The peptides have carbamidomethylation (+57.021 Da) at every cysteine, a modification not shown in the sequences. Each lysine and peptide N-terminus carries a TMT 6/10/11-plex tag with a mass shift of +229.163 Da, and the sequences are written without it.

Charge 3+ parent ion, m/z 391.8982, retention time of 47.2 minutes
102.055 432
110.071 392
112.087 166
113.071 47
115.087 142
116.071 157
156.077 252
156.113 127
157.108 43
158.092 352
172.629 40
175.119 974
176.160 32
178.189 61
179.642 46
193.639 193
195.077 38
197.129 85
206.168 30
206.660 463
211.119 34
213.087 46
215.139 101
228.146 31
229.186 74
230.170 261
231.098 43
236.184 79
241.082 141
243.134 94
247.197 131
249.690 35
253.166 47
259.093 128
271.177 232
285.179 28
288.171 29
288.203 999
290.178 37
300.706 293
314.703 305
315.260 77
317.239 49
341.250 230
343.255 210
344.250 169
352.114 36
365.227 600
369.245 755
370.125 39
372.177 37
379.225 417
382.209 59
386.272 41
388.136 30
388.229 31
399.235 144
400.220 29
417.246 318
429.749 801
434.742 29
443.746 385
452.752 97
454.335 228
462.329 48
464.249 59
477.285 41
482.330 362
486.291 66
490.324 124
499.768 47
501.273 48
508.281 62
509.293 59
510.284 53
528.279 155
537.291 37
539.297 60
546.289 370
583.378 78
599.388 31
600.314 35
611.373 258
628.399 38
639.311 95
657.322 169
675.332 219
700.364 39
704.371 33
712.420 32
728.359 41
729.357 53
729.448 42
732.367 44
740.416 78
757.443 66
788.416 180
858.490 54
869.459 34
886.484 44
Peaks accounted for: 175.119 is y1+, 288.203 is y2+, 417.246 is y3+, 546.289 is y4+, 675.332 is y5+, 788.416 is y6+, 386.272 is b1+, 193.639 is b1++, 628.399 is b3+, 314.703 is b3++, 757.443 is b4+, 379.225 is b4++, 886.484 is b5+, 443.746 is b5++, 157.108 is y1-H2O+, 158.092 is y1-NH3+, 271.177 is y2-NH3+, 399.235 is y3-H2O+, 400.220 is y3-NH3+, 528.279 is y4-H2O+, 657.322 is y5-H2O+, 482.330 is b2-NH3+, 611.373 is b3-NH3+, 740.416 is b4-NH3+, 869.459 is b5-NH3+, 434.742 is b5-H2O++, 729.448 is a4+, 858.490 is a5+, 215.139 is internal IE-CO, 231.098 is internal EE-CO, 241.082 is internal EE-H2O, 243.134 is internal IE, 259.093 is internal EE, 370.125 is internal EEE-H2O, 372.177 is internal IEE, 388.136 is internal EEE, 102.055 is immonium E, 112.087 is immonium R-NH3, 230.170 is whole tag
Putative peptide: RIEEEIR 0.45; else RLEEELR 0.25; else RLEEEIR 0.25
Leucine and isoleucine cannot be told apart here.
Precursor neutral mass: 1172.673 Da

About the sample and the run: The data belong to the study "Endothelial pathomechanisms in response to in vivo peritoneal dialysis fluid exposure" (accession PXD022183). Sample organism: Homo sapiens. Protease: trypsin. The peptide ions were fragmented by HCD; the mass spectrometer was Q Exactive.